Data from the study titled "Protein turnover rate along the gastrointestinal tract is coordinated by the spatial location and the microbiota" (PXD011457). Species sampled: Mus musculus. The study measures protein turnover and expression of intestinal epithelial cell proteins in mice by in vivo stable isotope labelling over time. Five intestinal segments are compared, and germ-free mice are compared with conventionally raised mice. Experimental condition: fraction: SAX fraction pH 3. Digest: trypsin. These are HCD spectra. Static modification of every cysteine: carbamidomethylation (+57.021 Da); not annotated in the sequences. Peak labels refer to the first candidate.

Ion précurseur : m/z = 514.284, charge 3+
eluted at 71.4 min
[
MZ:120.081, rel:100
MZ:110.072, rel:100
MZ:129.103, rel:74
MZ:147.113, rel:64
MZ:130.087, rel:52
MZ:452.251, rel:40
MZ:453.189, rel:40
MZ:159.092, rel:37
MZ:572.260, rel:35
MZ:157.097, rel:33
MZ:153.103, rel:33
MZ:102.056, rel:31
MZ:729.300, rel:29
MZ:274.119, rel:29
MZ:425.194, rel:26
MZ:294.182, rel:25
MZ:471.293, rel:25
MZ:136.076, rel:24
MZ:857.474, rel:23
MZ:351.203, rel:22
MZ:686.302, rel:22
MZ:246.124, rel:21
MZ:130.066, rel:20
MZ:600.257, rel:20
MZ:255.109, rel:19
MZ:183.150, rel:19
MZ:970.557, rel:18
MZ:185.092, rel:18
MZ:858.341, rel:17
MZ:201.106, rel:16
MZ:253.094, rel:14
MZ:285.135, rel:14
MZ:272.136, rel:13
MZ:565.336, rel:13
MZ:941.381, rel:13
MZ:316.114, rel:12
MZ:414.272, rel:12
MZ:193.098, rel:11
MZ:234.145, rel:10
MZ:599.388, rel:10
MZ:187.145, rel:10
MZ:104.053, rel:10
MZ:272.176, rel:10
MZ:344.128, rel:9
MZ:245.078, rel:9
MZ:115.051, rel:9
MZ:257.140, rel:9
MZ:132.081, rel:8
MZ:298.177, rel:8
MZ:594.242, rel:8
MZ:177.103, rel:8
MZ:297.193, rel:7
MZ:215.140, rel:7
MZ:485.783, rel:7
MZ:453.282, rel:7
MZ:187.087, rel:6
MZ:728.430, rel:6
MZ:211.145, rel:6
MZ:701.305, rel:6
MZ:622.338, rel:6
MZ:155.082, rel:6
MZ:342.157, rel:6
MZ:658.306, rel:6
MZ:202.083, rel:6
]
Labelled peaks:
imm E: 102.06
y1-18: 129.10
y1-17: 130.09
y1: 147.11
a2: 157.10
imm W: 159.09
b2: 185.09
b3: 298.18
y4: 414.27
y5: 471.29
y9(2+): 485.78
y6: 599.39
y11(2+): 622.34
y7: 728.43
y8: 857.47
y9: 970.56
Best match: SPLSWIEEKGPGLK [firm, 99%]
Elemental formula: C71H113N17O21
Protein: Biliverdin reductase A (Blvra, Q9CY64)
Taxon: Mus musculus